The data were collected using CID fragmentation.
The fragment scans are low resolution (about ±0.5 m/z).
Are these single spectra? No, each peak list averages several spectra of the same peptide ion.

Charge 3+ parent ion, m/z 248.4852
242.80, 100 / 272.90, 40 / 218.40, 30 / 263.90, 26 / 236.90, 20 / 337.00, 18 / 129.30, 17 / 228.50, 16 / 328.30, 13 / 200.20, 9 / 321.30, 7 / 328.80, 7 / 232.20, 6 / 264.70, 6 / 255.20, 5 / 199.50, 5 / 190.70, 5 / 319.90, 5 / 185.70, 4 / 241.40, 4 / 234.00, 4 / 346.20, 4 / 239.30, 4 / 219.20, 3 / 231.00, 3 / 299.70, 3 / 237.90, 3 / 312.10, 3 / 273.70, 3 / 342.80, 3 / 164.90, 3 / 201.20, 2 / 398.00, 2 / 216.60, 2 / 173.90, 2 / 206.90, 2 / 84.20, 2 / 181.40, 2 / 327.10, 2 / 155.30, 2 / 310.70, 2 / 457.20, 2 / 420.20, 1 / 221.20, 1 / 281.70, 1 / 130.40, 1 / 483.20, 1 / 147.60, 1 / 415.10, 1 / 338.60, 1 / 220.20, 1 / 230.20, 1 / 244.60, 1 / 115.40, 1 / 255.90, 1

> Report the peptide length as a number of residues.
7 residues.

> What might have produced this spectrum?
AKPTQAK
Confidence in the match: very likely
Other contenders: none

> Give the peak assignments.
- p-H2O+++, 242.80
- y5++, 272.90
- y2, 218.40
- b5++ or y5-H2O++, 263.90
- y6++, 337.00
- b2 or y2-H2O, 200.20
- y3, 346.20

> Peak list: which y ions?
y2, y3, y5 and y6.

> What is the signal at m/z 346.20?
Peak at m/z 346.20, assigned y3: the last 3 residues (QAK), charge 1+.

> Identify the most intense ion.
What appears at m/z 242.80 is p-H2O+++, namely the whole peptide after loss of water.